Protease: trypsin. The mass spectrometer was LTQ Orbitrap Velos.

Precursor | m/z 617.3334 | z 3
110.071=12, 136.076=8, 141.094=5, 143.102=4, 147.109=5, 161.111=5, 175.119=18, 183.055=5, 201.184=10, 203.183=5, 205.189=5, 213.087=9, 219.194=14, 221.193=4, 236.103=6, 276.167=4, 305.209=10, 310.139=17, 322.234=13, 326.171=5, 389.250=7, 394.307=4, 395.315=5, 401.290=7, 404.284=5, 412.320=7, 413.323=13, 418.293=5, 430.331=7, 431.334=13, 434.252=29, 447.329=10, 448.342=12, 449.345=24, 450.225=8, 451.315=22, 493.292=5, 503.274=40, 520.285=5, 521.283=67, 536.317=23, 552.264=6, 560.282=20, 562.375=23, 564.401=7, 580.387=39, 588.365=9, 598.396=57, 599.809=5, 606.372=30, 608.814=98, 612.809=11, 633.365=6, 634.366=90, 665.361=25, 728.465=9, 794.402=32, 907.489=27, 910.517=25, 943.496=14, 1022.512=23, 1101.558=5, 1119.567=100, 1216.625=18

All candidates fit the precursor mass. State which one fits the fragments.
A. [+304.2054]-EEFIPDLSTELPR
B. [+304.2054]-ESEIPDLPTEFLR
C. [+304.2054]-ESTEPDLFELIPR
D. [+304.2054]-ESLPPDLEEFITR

Choice D, [+304.2054]-ESLPPDLEEFITR. Number of matched b and y ions: 2 for A, 4 for B, 4 for C and 16 for D.

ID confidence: very high
Peak labels: 175.119 (y1), 213.087 (int PD), 276.167 (y2), 310.139 (int PPD), 326.171 (int PDL), 389.250 (y3), 434.252 (b1), 493.292 (a2), 503.274 (b2-H2O), 521.283 (b2), 536.317 (y4), 552.264 (int PPDLE), 560.282 (y9²⁺), 599.809 (y10-H2O²⁺), 606.372 (a3), 608.814 (y10²⁺), 634.366 (b3), 665.361 (y5), 794.402 (y6), 907.489 (y7), 943.496 (b6), 1022.512 (y8), 1101.558 (y9-H2O), 1119.567 (y9), 1216.625 (y10)